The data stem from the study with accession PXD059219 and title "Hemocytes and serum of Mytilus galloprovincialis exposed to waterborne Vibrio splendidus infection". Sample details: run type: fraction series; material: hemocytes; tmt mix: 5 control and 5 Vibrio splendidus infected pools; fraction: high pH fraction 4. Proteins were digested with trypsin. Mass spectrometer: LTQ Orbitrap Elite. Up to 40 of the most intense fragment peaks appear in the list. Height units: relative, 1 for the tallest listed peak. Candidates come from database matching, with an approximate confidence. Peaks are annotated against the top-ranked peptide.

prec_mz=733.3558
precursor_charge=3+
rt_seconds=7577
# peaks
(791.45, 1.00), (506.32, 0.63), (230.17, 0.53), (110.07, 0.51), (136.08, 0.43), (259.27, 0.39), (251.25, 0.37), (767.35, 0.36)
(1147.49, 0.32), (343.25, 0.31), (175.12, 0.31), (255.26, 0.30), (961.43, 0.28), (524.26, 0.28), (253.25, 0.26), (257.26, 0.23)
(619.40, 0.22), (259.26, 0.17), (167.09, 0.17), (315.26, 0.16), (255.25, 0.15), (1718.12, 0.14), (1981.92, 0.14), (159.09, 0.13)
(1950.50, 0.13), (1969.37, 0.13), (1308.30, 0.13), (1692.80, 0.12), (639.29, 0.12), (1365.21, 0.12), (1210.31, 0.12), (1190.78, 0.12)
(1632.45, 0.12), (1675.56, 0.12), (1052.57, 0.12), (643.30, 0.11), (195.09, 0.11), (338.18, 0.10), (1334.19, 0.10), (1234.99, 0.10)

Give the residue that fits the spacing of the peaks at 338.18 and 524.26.
The gap amounts to 186.08; the matching residue is tryptophan (W) at residue mass 186.08.

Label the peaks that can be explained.
mz,ion
110.07,imm H
136.08,imm Y
159.09,imm W
167.09,internal GH-CO
175.12,y1
195.09,internal GH
230.17,whole tag
315.26,a1
338.18,y2
343.25,b1
506.32,b2
524.26,y3
619.40,b3
639.29,y4
767.35,y5
791.45,b5
961.43,y7
1147.49,y9

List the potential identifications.
- (+229.16)-LYLDGPYGEGHQDWYR 99%

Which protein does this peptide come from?
NAD(P)H oxidase (H2O2-forming) (MGAL_10B003361, A0A8B6EV54), residues 1309 to 1324.

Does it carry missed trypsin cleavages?
No.

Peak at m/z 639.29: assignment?
The ion at m/z 639.29 is y4, corresponding to the last 4 residues (DWYR), charge 1+.

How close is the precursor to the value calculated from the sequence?
The error is +1.1 ppm relative to the theoretical m/z of 733.3550.